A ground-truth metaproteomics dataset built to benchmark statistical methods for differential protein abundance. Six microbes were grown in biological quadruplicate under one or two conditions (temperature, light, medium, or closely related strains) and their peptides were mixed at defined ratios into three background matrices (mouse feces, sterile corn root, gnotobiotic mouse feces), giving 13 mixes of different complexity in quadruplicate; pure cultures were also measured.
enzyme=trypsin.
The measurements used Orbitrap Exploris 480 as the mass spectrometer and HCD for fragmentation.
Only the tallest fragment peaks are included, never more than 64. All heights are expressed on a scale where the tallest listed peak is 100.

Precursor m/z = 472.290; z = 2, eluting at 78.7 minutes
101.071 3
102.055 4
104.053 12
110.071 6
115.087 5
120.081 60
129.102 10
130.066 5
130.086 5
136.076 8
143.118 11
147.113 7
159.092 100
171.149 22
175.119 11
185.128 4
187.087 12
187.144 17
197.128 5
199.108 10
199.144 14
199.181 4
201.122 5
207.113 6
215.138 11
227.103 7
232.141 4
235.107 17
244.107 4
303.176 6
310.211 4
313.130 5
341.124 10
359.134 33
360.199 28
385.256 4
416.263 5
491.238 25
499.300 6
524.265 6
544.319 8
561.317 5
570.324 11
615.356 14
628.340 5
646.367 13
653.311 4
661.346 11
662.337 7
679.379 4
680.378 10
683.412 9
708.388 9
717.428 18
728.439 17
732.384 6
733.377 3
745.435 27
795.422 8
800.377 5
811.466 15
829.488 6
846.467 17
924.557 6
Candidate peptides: {"VVVFNPIR": "90%", "LTLAQALGR selected as M+1": "5%"}
More than one sequence is compatible with the scan.
Modified residues: none
Monoisotopic mass: 942.5651 Da
Intensity explained: 21%
Bond coverage: 5 of 7
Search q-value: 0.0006
Identified fragments for the first candidate:
101.071 3 unassigned
102.055 4 unassigned
104.053 12 unassigned
110.071 6 unassigned
115.087 5 unassigned
120.081 60 immonium F
129.102 10 unassigned
130.066 5 unassigned
130.086 5 unassigned
136.076 8 unassigned
143.118 11 unassigned
147.113 7 unassigned
159.092 100 unassigned
171.149 22 a2
175.119 11 y1
185.128 4 unassigned
187.087 12 unassigned
187.144 17 unassigned
197.128 5 unassigned
199.108 10 unassigned
199.144 14 b2
199.181 4 unassigned
201.122 5 unassigned
207.113 6 unassigned
215.138 11 unassigned
227.103 7 unassigned
232.141 4 unassigned
235.107 17 unassigned
244.107 4 unassigned
303.176 6 unassigned
310.211 4 unassigned
313.130 5 unassigned
341.124 10 unassigned
359.134 33 unassigned
360.199 28 unassigned
385.256 4 y3
416.263 5 unassigned
491.238 25 unassigned
499.300 6 y4
524.265 6 unassigned
544.319 8 unassigned
561.317 5 unassigned
570.324 11 unassigned
615.356 14 unassigned
628.340 5 unassigned
646.367 13 y5
653.311 4 unassigned
661.346 11 unassigned
662.337 7 unassigned
679.379 4 unassigned
680.378 10 unassigned
683.412 9 unassigned
708.388 9 unassigned
717.428 18 unassigned
728.439 17 unassigned
732.384 6 unassigned
733.377 3 unassigned
745.435 27 y6
795.422 8 unassigned
800.377 5 unassigned
811.466 15 unassigned
829.488 6 unassigned
846.467 17 unassigned
924.557 6 unassigned
Further peaks fit a co-eluting peptide: KGEVVGIAGLMGAGR (3+, m/z 472.26): y2 232.14, y3 303.18, y4 360.20, y5 491.24, b6 570.32, y7 661.35, b7 683.41, y8 732.38, b9 811.47, b10 924.56